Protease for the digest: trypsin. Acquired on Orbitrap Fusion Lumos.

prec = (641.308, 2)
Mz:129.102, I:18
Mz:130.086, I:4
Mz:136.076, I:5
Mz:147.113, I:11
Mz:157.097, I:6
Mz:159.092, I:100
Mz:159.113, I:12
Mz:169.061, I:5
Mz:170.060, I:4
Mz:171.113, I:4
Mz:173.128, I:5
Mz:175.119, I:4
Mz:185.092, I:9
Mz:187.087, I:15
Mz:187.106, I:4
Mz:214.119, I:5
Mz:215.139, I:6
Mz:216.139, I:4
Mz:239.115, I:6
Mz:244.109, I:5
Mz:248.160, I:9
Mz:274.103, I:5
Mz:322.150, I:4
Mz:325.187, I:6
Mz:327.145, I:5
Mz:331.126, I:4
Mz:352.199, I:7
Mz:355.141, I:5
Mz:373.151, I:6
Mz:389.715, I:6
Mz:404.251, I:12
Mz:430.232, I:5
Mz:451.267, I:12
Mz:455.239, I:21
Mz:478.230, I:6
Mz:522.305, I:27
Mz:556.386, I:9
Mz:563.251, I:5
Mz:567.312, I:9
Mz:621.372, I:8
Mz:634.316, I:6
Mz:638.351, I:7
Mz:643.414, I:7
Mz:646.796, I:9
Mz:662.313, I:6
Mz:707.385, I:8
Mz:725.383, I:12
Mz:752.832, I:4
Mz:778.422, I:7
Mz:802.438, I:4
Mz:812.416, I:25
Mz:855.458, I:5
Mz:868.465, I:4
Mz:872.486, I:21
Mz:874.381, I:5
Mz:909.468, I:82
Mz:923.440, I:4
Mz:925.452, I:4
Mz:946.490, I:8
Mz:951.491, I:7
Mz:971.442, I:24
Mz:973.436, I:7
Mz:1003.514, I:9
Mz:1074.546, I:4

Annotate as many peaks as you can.
129.102 -> y1-H2O; 130.086 -> y1-NH3; 136.076 -> Y immonium; 147.113 -> y1; 157.097 -> internal GV; 159.092 -> W immonium; 169.061 -> b2-H2O; 185.092 -> internal PS; 244.109 -> internal GW; 248.160 -> y2; 355.141 -> b3-H2O; 373.151 -> b3; 404.251 -> y4; 455.239 -> y9++; 567.312 -> y5; 638.351 -> y6; 725.383 -> y7; 812.416 -> y8; 909.468 -> y9

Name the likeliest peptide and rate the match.
EGWPSSAYGVTK
How sure: secure

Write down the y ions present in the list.
y1, y2, y4, y5, y6, y7, y8 and y9.